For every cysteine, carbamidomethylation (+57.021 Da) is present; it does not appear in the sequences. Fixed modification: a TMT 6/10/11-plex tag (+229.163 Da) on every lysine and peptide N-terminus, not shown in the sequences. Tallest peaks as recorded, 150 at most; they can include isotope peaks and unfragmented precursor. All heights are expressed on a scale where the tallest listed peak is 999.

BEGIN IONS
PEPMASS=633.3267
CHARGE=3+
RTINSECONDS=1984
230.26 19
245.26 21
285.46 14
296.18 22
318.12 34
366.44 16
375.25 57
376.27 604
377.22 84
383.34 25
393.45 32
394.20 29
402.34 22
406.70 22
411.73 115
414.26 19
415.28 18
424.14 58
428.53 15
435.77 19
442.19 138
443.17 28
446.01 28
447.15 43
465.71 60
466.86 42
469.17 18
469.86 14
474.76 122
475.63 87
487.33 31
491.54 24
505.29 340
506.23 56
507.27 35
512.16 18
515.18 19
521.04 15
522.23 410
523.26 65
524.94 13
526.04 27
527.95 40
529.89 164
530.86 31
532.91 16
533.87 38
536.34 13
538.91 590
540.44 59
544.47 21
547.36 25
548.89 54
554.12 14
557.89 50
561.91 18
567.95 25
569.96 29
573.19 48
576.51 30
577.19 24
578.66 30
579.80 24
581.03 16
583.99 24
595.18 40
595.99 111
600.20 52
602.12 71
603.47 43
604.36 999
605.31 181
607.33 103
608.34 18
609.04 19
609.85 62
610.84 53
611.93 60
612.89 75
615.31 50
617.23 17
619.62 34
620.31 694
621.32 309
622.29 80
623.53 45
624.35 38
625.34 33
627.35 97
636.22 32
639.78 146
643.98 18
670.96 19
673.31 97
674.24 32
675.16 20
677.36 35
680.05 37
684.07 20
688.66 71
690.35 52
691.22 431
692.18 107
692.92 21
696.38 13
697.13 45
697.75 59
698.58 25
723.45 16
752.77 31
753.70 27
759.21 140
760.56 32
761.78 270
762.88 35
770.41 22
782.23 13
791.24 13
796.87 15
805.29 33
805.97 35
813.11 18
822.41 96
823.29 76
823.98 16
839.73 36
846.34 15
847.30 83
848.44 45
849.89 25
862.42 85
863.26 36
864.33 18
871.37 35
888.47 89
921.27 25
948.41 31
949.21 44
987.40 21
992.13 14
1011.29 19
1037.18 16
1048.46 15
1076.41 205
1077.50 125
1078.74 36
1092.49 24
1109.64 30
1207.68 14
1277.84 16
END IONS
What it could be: {"YEIPDTQMADEK": 0.99}
Modifications: only the fixed ones
Explained intensity: 59%
Cleavages seen: 8 of 11
Species: Homo sapiens
Neutral mass: 1896.958 Da
Annotation: y1 376.27 | y2 505.29 | y3 620.31 | y4 691.22 | y5 822.41 | y5(2+) 411.73 | b2 522.23 | b5 847.30 | b6 948.41 | b6(2+) 474.76 | b7 1076.41 | b7(2+) 538.91 | b8(2+) 604.36 | b9(2+) 639.78 | b11(2+) 761.78 | y4-H2O 673.31 | b7-H2O(2+) 529.89 | a3 607.33 | parent-H2O(3+) 627.35 | y1 isotope 377.22 | y2 isotope 506.23 | b2 isotope 523.26 | y3 isotope 621.32 | y4-H2O isotope 674.24 | y4 isotope 692.18 | b5 isotope 848.44 | b7 isotope 1077.50

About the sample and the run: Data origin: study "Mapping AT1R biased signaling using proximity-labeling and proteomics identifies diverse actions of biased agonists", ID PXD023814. The biological source of the sample is Homo sapiens. Recorded for this sample: material: cells (streptavidin-enriched proximity-labeled proteins); genotype: doxycycline-inducible AT1R-APEX overexpression; extract: biotin-streptavidin enrichment; method: TMT multiplexed labeling, Orbitrap. The sample was digested using trypsin. Fragmented using CID. Fragment tolerance: 0.5 m/z.